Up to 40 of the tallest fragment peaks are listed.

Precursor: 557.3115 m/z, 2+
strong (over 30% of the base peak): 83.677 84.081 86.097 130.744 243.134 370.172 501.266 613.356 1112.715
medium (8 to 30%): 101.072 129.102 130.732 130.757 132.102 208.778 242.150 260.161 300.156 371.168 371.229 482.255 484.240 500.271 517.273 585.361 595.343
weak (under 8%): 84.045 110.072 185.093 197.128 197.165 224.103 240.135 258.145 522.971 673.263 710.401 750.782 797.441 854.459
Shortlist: {"KEIELPSGQL": "confident, 99%"}
Elemental formula: C49H84N12O17
Bonds covered: 8 of 9
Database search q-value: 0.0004
Source protein: RNA cytidine acetyltransferase (NAT10, Q9H0A0)
Organism: Homo sapiens
Observed mass: 1112.608 Da
Residues the ladder does not order: K1-E2
Ion assignments: imm(E-H2O) at 84.045; imm(K-NH3) at 84.081; imm(L/I) at 86.097; imm(Q) at 101.072; y1 at 132.102; int(PS) at 185.093; b2-H2O at 240.135; y2-H2O at 242.150; y2-NH3 at 243.134; b2 at 258.145; y2 at 260.161; y3-NH3 at 300.156; int(PSGQ) at 370.172; b3 at 371.229; y5-NH3 at 484.240; b4 at 500.271; y5 at 501.266; a5 at 585.361; b5-H2O at 595.343; b5 at 613.356; b6 at 710.401; b7 at 797.441; b8 at 854.459

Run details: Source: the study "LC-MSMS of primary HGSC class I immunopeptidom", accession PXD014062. Source organism: Homo sapiens. The sample: material: ovarian tumor tissue; clinical group: high-grade serous ovarian carcinoma; extract: MHC class I immunoprecipitated peptides (W6/32). No enzymatic digestion preceded the measurement of these peptides. The experiment used Q Exactive HF as its mass spectrometer.